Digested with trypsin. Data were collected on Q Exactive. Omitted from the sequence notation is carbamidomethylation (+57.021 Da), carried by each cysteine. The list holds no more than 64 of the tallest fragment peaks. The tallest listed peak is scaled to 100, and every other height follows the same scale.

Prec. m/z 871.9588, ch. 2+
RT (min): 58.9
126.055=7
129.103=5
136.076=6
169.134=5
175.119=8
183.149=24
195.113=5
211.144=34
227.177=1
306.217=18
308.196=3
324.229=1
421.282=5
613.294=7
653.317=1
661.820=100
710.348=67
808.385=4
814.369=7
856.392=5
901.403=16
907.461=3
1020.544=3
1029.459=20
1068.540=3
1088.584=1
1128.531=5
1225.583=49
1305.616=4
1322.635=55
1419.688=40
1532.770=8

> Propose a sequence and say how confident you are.
1) IPLPPPVQSGSSFSSSR (prob. 0.99)

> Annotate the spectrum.
175.119 [y1], 183.149 [a2], 195.113 [int(PP)], 211.144 [b2], 306.217 [b3-H2O], 308.196 [int(PLP)], 324.229 [b3], 421.282 [b4], 613.294 [y12++], 661.820 [y13++], 710.348 [y14++], 814.369 [y8], 901.403 [y9], 1029.459 [y10], 1128.531 [y11], 1225.583 [y12], 1305.616 [y13-NH3], 1322.635 [y13], 1419.688 [y14], 1532.770 [y15]

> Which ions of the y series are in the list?
y1, y8, y9, y10, y11, y12, y13, y14 and y15.

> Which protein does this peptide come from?
E3 ubiquitin-protein ligase RGLG1 (RGLG1, Q9SS90), residues 403 to 419.

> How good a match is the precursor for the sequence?
Theory gives m/z 871.9572; the error is then +1.8 ppm.